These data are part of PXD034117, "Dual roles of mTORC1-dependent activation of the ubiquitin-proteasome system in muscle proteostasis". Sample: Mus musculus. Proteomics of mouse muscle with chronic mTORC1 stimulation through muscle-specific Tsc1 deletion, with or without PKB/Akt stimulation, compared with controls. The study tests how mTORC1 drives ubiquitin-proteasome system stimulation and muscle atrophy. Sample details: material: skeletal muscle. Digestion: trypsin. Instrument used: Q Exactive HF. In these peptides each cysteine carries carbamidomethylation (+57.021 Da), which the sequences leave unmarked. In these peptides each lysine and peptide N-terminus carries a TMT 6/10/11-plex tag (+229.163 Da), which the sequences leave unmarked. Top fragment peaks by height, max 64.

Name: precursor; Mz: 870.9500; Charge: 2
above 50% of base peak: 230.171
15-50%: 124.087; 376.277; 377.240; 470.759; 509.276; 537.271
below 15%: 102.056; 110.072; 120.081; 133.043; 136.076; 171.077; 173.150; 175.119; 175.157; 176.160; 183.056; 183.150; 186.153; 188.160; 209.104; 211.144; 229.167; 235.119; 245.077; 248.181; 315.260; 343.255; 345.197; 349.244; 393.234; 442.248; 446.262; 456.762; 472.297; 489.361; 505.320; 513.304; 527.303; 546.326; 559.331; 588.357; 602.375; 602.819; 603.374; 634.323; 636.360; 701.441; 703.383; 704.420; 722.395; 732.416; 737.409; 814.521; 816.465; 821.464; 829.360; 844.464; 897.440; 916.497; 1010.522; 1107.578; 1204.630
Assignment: FCPPLCTMEK
Chance of being right: 0.99
Chemical formula: C71[13C]8H127N15[15N]2O20S3; Calculated mass: 1739.8815 Da; Mass error: +2.3 ppm; Cleavages seen: 9 of 9; Source protein: Isobutyryl-CoA dehydrogenase, mitochondrial (Acad8, Q9D7B6); Organism: Mus musculus; Precursor neutral mass: 1739.885 Da
Annotated peaks: 102.056 Imm-E, 120.081 Imm-F, 133.043 Imm-C(cam), 230.171 cleaved tag, 349.244 a1, 376.277 y1, 377.240 b1, 505.320 y2, 509.276 a2, 537.271 b2, 602.819 y8^2, 634.323 b3, 636.360 y3, 737.409 y4, 816.465 a5, 844.464 b5, 897.440 y5, 1010.522 y6, 1107.578 y7, 1204.630 y8